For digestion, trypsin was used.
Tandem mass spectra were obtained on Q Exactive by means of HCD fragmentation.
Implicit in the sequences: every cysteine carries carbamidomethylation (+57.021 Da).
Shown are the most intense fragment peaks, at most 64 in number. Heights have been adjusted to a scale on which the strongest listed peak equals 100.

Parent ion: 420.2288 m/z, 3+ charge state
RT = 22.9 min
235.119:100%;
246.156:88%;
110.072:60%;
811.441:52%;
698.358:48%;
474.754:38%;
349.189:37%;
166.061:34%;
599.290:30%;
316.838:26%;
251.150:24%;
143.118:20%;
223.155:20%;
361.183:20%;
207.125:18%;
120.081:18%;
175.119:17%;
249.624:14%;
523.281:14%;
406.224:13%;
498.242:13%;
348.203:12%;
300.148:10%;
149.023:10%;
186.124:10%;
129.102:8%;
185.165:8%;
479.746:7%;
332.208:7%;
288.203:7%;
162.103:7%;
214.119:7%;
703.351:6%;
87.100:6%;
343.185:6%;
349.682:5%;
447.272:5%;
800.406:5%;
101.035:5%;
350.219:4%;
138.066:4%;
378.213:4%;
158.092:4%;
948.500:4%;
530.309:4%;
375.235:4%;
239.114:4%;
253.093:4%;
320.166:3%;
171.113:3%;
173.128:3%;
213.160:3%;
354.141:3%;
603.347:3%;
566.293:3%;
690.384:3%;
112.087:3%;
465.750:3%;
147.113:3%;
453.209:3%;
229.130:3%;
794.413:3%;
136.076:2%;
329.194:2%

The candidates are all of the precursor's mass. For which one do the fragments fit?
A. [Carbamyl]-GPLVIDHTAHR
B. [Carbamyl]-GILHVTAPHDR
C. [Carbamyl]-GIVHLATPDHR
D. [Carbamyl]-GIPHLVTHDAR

Answer: D

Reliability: 85%
Peak assignments:
  175.119 y1
  246.156 y2
  361.183 y3
  498.242 y4
  249.624 y4++
  599.290 y5
  300.148 y5++
  698.358 y6
  349.682 y6++
  811.441 y7
  406.224 y7++
  948.500 y8
  474.754 y8++
  316.838 y8+++
  523.281 y9++
  349.189 y9+++
  101.035 b1
  214.119 b2
  158.092 y1-NH3
  229.130 y2-NH3
  794.413 y7-NH3
  465.750 y8-H2O++
  186.124 a2
  185.165 internal LV-CO
  207.125 internal PH-CO
  213.160 internal LV
  223.155 internal HL-CO
  235.119 internal PH
  239.114 internal TH
  251.150 internal HL
  253.093 internal HD
  348.203 internal IPH
  350.219 internal HLV
  354.141 internal THD
  447.272 internal PHLV
  453.209 internal VTHD
  110.072 H immonium
  112.087 R-NH3 immonium